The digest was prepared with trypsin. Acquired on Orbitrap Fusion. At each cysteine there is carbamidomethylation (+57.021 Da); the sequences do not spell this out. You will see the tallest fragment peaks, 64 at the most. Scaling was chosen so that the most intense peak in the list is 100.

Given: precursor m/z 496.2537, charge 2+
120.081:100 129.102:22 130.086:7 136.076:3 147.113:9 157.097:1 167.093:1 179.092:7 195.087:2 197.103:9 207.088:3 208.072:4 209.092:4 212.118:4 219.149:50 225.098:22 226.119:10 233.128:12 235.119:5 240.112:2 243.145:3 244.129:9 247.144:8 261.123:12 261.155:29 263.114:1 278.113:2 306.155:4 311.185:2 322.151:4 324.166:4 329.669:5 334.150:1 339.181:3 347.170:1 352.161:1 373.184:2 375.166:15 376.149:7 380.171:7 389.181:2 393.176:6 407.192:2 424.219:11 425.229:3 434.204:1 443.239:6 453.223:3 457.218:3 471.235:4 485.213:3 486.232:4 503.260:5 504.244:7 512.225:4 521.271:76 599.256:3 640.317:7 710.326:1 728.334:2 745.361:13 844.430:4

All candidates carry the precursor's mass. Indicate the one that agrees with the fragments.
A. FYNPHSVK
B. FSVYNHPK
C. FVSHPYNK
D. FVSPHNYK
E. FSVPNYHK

Best fit: C

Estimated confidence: 99%
Interpreted peaks: 120.081: immonium F, 129.102: y1-H2O, 130.086: y1-NH3, 136.076: immonium Y, 147.113: y1, 197.103: int. SH-CO, 207.088: int. SH-H2O, 219.149: a2, 225.098: int. SH, 233.128: int. PY-CO, 235.119: int. HP, 243.145: y2-H2O, 244.129: y2-NH3, 247.144: b2, 261.123: int. PY, 261.155: y2, 278.113: int. YN, 306.155: int. VSH-H2O, 322.151: int. SHP, 324.166: int. VSH, 329.669: y5²⁺, 373.184: y6²⁺, 375.166: int. PYN, 407.192: y3-NH3, 424.219: y3, 443.239: a4, 453.223: b4-H2O, 471.235: b4, 485.213: int. SHPY, 503.260: y4-H2O, 504.244: y4-NH3, 512.225: int. HPYN, 521.271: y4, 728.334: y6-NH3, 745.361: y6, 844.430: y7